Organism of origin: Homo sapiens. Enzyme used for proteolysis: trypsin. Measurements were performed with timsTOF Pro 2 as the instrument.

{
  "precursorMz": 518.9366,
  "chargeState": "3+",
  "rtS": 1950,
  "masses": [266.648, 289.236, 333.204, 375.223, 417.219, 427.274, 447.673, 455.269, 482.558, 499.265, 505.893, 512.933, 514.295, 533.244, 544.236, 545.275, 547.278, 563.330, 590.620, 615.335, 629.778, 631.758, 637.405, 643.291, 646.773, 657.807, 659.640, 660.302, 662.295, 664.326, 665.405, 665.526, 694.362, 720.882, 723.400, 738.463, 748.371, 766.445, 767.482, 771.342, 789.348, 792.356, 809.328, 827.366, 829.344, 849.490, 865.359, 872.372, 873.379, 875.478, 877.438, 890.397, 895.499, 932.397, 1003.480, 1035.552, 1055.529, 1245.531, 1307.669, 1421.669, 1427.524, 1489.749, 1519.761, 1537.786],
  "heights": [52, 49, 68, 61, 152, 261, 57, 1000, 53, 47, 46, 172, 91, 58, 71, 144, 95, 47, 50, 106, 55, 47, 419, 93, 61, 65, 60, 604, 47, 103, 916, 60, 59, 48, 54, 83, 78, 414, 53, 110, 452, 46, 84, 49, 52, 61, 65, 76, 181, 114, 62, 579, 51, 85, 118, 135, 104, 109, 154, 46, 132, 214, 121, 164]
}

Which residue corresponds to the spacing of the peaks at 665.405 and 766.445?
The separation is 101.040, consistent with threonine (T) at residue mass 101.048.

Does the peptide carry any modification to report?
No, there is none to report.

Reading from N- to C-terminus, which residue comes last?
Arginine, R.

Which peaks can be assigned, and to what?
m/z 417.219: y3
m/z 545.275: y4
m/z 660.302: y5
m/z 789.348: y6
m/z 890.397: y7
m/z 1003.480: y8
m/z 455.269: b5
m/z 665.405: b7
m/z 333.204: b7^2
m/z 766.445: b8
m/z 895.499: b9
m/z 643.291: y5-17
m/z 771.342: y6-18
m/z 872.372: y7-18
m/z 873.379: y7-17
m/z 375.223: b8-17^2
m/z 427.274: a5
m/z 738.463: a8
m/z 512.933: p-18^3

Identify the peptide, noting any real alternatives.
RGLGAPLTEDQQNR
Reliability: 0.99

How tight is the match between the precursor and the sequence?
The computed m/z is 518.9376; the error is therefore -2.0 ppm.

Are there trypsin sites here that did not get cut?
The chain stayed uncut after R1, which makes 1.

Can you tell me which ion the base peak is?
m/z 455.269 corresponds to b5, i.e. the first 5 residues (RGLGA), charge 1+.

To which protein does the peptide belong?
TRIO and F-actin-binding protein (TRIOBP, Q9H2D6), residues 2008 to 2021.